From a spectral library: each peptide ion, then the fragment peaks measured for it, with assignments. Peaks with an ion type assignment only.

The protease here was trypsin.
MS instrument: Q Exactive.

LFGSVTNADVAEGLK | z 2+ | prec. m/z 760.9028
```text
120.081 (100) [Imm-F];
129.102 (32) [y1-H2O];
130.086 (12) [y1-NH3];
143.118 (8) [internal VA-CO];
147.113 (21) [y1];
159.113 (6) [internal SV-CO];
171.112 (6) [internal VA];
173.128 (6) [internal VT-CO];
186.088 (7) [internal NA];
187.107 (7) [internal SV];
201.123 (8) [internal VT];
205.097 (6) [internal FG];
216.098 (5) [internal TN];
226.118 (16) [internal GSV-H2O];
233.165 (89) [a2];
244.129 (6) [internal GSV];
258.108 (5) [internal AEG];
260.197 (4) [y2];
261.159 (36) [b2];
274.118 (15) [internal FGS-H2O];
292.129 (12) [internal FGS];
317.218 (20) [y3];
318.182 (15) [b3];
387.201 (15) [b4-H2O];
402.165 (6) [internal TNAD];
405.214 (7) [b4];
428.249 (4) [y4-H2O];
446.261 (14) [y4];
517.298 (29) [y5];
616.367 (22) [y6];
731.394 (19) [y7];
802.430 (21) [y8];
916.473 (28) [y9];
1017.520 (59) [y10];
1116.594 (13) [y11];
1203.624 (7) [y12];
1260.641 (36) [y13]
```
Reliability: 0.99

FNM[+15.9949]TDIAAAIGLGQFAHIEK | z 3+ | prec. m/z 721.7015
```text
157.134 (11) [internal IA-CO];
171.113 (16) [internal IG];
185.128 (12) [internal IA];
214.118 (10) [internal AAA];
242.151 (12) [internal AIG];
245.092 (16) [b2-NH3];
251.150 (11) [internal HI];
258.145 (17) [y2-H2O];
262.118 (27) [b2];
276.156 (13) [y2];
300.155 (10) [internal DIA];
364.116 (11) [internal M[+15.9949]TD];
389.240 (21) [y3];
526.297 (36) [y4];
550.299 (13) [y10++];
597.337 (26) [y5];
598.331 (9) [y11-NH3++];
713.387 (9) [y14++];
738.312 (10) [b6];
744.402 (34) [y6];
809.345 (22) [b7];
863.368 (10) [b8-NH3];
872.463 (12) [y7];
880.379 (18) [b8];
929.482 (77) [y8];
934.405 (9) [b9-NH3];
1042.566 (20) [y9];
1099.589 (100) [y10];
1212.675 (26) [y11];
1283.712 (17) [y12];
1354.753 (13) [y13];
1425.783 (11) [y14]
```
Reliability: 0.99

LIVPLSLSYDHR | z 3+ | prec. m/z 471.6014
```text
110.071 (6) [Imm-H];
136.076 (3) [Imm-Y];
169.133 (11) [internal VP-CO];
173.128 (7) [internal LS-CO];
175.119 (22) [y1];
183.149 (59) [internal PL-CO];
197.129 (11) [internal VP];
199.180 (100) [a2];
201.123 (6) [internal LS];
211.143 (23) [internal PL];
227.175 (56) [b2];
280.165 (9) [internal PLS-H2O];
294.166 (5) [y2-H2O];
298.176 (15) [internal PLS];
310.212 (3) [internal IVP];
312.177 (87) [y2];
339.154 (2) [y5++];
363.190 (2) [y9+++];
397.242 (2) [internal VPLS];
427.205 (3) [y3];
439.214 (2) [y7++];
535.278 (5) [y9-H2O++];
544.279 (12) [y9++];
590.266 (6) [y4];
677.300 (22) [y5];
790.387 (10) [y6];
859.397 (2) [y7-H2O];
860.401 (3) [y7-H2O isotope];
877.416 (45) [y7];
990.497 (17) [y8];
1087.549 (3) [y9]
```
Reliability: 0.99

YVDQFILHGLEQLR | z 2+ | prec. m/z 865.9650
```text
120.081 (12) [Imm-F];
136.076 (38) [Imm-Y];
171.113 (3) [internal GL];
175.119 (22) [y1];
235.144 (39) [a2];
244.093 (23) [internal DQ];
263.139 (26) [b2];
276.135 (4) [internal QF];
288.202 (7) [y2];
343.161 (9) [internal VDQ];
360.159 (3) [b3-H2O];
378.167 (18) [b3];
391.161 (28) [internal DQF];
416.263 (14) [y3];
426.738 (12) [y7++];
504.244 (11) [internal DQFI];
506.227 (15) [b4];
545.304 (11) [y4];
613.359 (4) [y10++];
625.294 (12) [a5];
636.269 (3) [b5-NH3];
653.292 (19) [b5];
658.386 (9) [y5];
668.876 (18) [y11-NH3++];
677.390 (7) [y11++];
715.409 (90) [y6];
734.895 (16) [y12++];
766.376 (8) [b6];
835.445 (4) [y7-NH3];
852.467 (100) [y7];
857.447 (3) [parent-NH3++];
879.458 (3) [b7];
948.539 (3) [y8-NH3];
965.552 (88) [y8];
1073.550 (3) [b9];
1078.634 (50) [y9];
1225.710 (26) [y10];
1468.785 (20) [y12]
```
Reliability: 0.99

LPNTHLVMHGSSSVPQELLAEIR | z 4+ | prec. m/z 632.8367
```text
175.119 (24) [y1];
185.129 (11) [internal LA];
198.124 (9) [internal PQ-CO];
226.119 (58) [internal PQ];
258.109 (7) [internal QE];
271.177 (10) [y2-NH3];
288.203 (50) [y2];
314.171 (6) [internal LAE];
355.162 (51) [internal PQE];
417.247 (17) [y3];
468.244 (8) [internal PQEL];
488.283 (83) [y4];
526.295 (11) [y9-NH3++];
534.808 (16) [y9++];
563.296 (7) [b5];
594.303 (10) [b11++];
601.367 (100) [y5];
628.815 (7) [b12-H2O++];
629.315 (11) [b12-NH3++];
637.818 (8) [b12++];
672.329 (50) [b13-H2O++];
676.383 (7) [b6];
681.334 (17) [b13++];
714.453 (46) [y6];
721.864 (46) [b14-H2O++];
730.870 (22) [b14++];
775.450 (9) [b7];
825.483 (7) [y7-H2O];
843.502 (45) [y7];
906.491 (9) [b8];
954.527 (13) [y8-NH3];
971.553 (15) [y8];
1068.606 (6) [y9];
1443.723 (8) [b14-NH3];
1460.726 (12) [b14]
```
Reliability: 0.99

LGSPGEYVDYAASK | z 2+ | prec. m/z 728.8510
```text
102.055 (18) [Imm-E];
127.086 (16) [internal PG-CO];
129.102 (68) [y1-H2O];
130.086 (20) [y1-NH3];
136.075 (42) [Imm-Y];
143.117 (19) [a2];
145.061 (8) [internal GS];
147.113 (33) [y1];
155.081 (42) [internal PG];
157.097 (14) [internal SP-CO];
171.112 (61) [b2];
185.092 (13) [internal SP];
216.135 (11) [y2-H2O];
224.102 (33) [internal GSP-H2O];
234.144 (32) [y2];
242.113 (11) [internal GSP];
258.144 (20) [b3];
284.124 (49) [internal PGE];
305.184 (30) [y3];
350.134 (12) [internal GEY];
371.155 (9) [internal SPGE];
376.220 (20) [y4];
447.186 (20) [internal PGEY];
539.281 (39) [y5];
591.278 (13) [y11-H2O++];
600.282 (100) [y11++];
654.306 (40) [y6];
753.374 (36) [y7];
916.437 (49) [y8];
1045.479 (26) [y9];
1102.502 (54) [y10];
1199.558 (27) [y11]
```
Reliability: 0.99